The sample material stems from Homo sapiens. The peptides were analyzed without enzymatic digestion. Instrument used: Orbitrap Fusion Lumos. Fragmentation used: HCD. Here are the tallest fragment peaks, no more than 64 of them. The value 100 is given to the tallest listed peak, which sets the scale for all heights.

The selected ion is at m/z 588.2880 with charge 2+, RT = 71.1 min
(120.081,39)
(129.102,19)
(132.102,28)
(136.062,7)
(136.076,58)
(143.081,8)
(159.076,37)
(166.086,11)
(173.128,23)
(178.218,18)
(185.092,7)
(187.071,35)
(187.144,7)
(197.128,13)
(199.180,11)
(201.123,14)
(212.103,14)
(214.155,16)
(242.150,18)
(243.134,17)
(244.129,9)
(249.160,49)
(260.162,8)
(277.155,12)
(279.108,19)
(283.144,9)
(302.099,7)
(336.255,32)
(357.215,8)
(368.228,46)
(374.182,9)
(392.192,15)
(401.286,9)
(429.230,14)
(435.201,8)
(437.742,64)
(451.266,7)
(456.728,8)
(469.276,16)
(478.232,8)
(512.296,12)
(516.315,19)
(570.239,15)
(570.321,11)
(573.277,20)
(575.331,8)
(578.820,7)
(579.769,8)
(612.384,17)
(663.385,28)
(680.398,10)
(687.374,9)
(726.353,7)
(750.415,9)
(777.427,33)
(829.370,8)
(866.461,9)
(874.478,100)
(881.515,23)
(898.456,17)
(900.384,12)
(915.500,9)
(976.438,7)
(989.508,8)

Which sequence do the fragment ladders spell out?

Since the precursor at m/z 588.2880 has charge 2+, its neutral mass is 1174.561 Da.

The y series goes from the C-terminus, and its starting value is water plus a proton (19.018):
y1 132.102: +113.084 = L/I
y3 401.286: +269.184 = possibly L/I + R (order not shown)
y4 516.315: +115.029 = D
y5 663.385: +147.070 = F
y6 777.427: +114.042 = N
y7 874.478: +97.051 = P
y8 989.508: +115.030 = D
Last y ion to whole peptide (MH+): 186.06 = possibly W, or A + D, or E + G (order not shown)

Start at 1.007 (a proton) and follow the b series from the N-terminus:
b ion 187.071: +186.064 = possibly W, or A + D, or E + G (order not shown)
b ion 302.099: +115.028 = D

That gives [186.064 Da]DPNFD[269.184 Da]L; these steps do not settle the rest. Leu and Ile weigh the same, so both are written L.

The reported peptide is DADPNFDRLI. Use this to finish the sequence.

DA accounts for the 186.064 gap (calc. 186.064).
RL accounts for the 269.184 gap (calc. 269.185).
Peptide mass: 1174.562 Da (calculated).

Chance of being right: 0.99
Peak assignments:
- 120.081: imm. F
- 132.102: y1
- 159.076: a2
- 187.071: b2
- 302.099: b3
- 401.286: y3
- 429.230: y7-NH3(2+)
- 437.742: y7(2+)
- 516.315: y4
- 579.769: precursor-NH3(2+)
- 663.385: y5
- 777.427: y6
- 874.478: y7
- 989.508: y8